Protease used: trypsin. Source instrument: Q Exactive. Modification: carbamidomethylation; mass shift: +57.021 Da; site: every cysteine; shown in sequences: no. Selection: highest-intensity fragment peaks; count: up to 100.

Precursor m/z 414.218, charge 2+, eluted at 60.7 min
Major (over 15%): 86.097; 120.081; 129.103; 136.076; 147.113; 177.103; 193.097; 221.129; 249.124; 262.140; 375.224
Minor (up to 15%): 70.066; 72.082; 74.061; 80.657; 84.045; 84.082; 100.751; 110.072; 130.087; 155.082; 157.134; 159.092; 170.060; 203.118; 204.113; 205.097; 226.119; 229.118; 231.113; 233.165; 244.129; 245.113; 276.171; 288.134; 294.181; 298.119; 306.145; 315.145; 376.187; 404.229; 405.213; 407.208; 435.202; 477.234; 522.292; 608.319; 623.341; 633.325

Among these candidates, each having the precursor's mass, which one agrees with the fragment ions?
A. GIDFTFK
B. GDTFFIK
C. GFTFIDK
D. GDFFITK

C - GFTFIDK. A count of matched b and y ions gives 2 for A, 1 for B, 7 for C and 1 for D.

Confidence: 99%
Matched peaks: 74.06 imm T, 84.08 imm K-NH3, 86.10 imm L/I, 120.08 imm F, 129.10 y1-H2O, 130.09 y1-NH3, 147.11 y1, 177.10 a2, 205.10 b2, 221.13 int. FT-CO, 229.12 int. ID, 231.11 int. FT-H2O, 244.13 y2-H2O, 245.11 y2-NH3, 249.12 int. FT, 262.14 y2, 288.13 b3-H2O, 306.15 b3, 375.22 y3, 376.19 int. FID, 405.21 parent-H2O++, 435.20 b4-H2O, 477.23 int. TFID, 522.29 y4, 623.34 y5